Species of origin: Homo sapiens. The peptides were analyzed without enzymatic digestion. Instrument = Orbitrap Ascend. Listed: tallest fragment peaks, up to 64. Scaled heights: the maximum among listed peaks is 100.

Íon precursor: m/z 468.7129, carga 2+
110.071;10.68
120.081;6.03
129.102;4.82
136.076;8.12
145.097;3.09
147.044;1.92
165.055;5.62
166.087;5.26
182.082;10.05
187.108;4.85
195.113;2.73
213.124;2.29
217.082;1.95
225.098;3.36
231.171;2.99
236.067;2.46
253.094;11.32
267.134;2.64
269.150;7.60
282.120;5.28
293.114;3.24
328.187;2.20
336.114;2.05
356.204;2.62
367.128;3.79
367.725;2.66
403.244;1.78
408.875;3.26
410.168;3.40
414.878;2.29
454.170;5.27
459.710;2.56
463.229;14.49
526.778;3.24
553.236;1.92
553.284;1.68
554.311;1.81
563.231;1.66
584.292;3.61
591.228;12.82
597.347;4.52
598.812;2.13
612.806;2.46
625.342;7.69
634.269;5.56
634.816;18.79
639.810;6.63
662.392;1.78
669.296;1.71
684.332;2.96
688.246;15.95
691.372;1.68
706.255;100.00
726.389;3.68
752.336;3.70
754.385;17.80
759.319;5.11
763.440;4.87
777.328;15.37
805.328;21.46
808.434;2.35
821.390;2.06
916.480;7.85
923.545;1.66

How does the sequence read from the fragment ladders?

Precursor record: m/z 468.7129 | charge 2+ | neutral mass 935.411 Da.

We read the y series from the C-terminus, starting from water plus a proton (19.018):
y2 231.171: +212.153 = a gap that may be L/I + V (this step gives no order)
y 684.332: +453.161 = an unassigned stretch
y 821.390: +137.058 = H
Going from the last y ion to the whole peptide (MH+): 115.03 = D

In the b series, reading runs from the N-terminus and begins at a proton (1.007):
b2 253.094: +252.087 = a gap that may be D + H (this step gives no order)
b4 454.170: +201.076 = a gap that may be N + S (this step gives no order)
b5 591.228: +137.058 = H
b6 706.255: +115.027 = D
b7 805.328: +99.073 = V
From: last b ion; to: whole peptide (MH+ - H2O); difference: 113.08 = L/I

Result: DH(201.076 Da)HDVL, incomplete where a mass is shown. Mass does not tell L from I, so L stands for either.

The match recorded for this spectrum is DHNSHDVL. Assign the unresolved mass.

The gap of 201.076 is NS, calculated 201.075.
Whole peptide: calculated 935.410 Da, measured 935.411.

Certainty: secure
Peak labels: H immonium = 110.071, a2 = 225.098, y2 = 231.171, b2 = 253.094, y3-H2O = 328.187, b4 = 454.170, prec-H2O++ = 459.710, a5 = 563.231, b5 = 591.228, y6 = 684.332, b6-H2O = 688.246, b6 = 706.255, a7 = 777.328, b7 = 805.328, y7 = 821.390